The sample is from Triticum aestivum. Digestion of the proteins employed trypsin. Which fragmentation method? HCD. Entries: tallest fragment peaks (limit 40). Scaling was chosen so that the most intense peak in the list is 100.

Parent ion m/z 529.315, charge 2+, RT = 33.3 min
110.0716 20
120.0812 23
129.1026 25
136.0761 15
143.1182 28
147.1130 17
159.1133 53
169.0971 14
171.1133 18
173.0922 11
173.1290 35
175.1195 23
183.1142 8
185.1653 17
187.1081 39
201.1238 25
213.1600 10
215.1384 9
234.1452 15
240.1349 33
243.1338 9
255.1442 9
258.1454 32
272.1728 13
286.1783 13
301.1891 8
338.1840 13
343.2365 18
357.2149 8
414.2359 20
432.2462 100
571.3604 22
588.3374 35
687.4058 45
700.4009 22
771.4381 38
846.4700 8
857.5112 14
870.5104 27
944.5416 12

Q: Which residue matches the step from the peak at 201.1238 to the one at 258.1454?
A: The match is glycine (G): gap 57.0216, residue mass 57.0215.

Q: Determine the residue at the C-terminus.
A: Lysine [K].

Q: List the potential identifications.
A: LSGIVGVPTSK
Reliability: confident, 99%
Lower-ranked matches: n/a

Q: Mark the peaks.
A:
| m/z | ion |
|---|---|
| 129.1026 | y1-H2O |
| 143.1182 | int(GI-CO) |
| 147.1130 | y1 |
| 171.1133 | int(GI) |
| 173.1290 | a2 |
| 183.1142 | b2-H2O |
| 185.1653 | int(IV-CO) |
| 201.1238 | b2 |
| 213.1600 | int(IV) |
| 234.1452 | y2 |
| 240.1349 | b3-H2O |
| 258.1454 | b3 |
| 357.2149 | int(SGIV) |
| 414.2359 | y4-H2O |
| 432.2462 | y4 |
| 588.3374 | y6 |
| 687.4058 | y7 |
| 857.5112 | y9 |
| 944.5416 | y10 |

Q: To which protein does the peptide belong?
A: ribose-5-phosphate isomerase (A0A3B6NK64), residues 90 to 100; it is shared, with other genes numbering 5.